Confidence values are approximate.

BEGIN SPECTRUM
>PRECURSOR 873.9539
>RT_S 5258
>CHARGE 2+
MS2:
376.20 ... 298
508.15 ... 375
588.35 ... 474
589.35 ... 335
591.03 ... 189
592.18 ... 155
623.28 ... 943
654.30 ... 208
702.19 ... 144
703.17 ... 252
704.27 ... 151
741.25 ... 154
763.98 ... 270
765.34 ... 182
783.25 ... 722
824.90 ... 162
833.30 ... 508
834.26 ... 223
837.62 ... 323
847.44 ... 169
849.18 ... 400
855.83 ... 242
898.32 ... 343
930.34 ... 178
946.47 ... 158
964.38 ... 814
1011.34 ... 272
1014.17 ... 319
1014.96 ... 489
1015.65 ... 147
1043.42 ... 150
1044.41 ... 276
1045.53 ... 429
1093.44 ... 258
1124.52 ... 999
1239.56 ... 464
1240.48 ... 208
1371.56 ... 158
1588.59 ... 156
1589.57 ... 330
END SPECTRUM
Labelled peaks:
376.20  y1 +K[+229.1629]
654.30  y3 +FM
783.25  y4 +E
898.32  y5 +D
1011.34  y6 +I
1124.52  y7 +L
1239.56  y8 +D
508.15  b2 +[+229.1629]-YD
623.28  b3 +D
964.38  b6 +LID
1093.44  b7 +E
1371.56  b9 +FM
765.34  y4-18
946.47  b6-18
Interpretation: [+229.1629]-YDDLIDEFMK[+229.1629]
Reliability: 0.99
Modified residues: a TMT 6/10/11-plex tag on the N-terminus and a TMT 6/10/11-plex tag on K10
Share of listed intensity explained: 48%
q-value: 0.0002
Residues the ladder does not order: Y1-D2, F8-M9

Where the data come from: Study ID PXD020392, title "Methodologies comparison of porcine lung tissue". Sample from Sus scrofa domesticus. enzyme=trypsin. For these measurements the instrument was Orbitrap Fusion Lumos and fragmentation was done by CID. The fragment scans are low resolution (about ±0.5 m/z).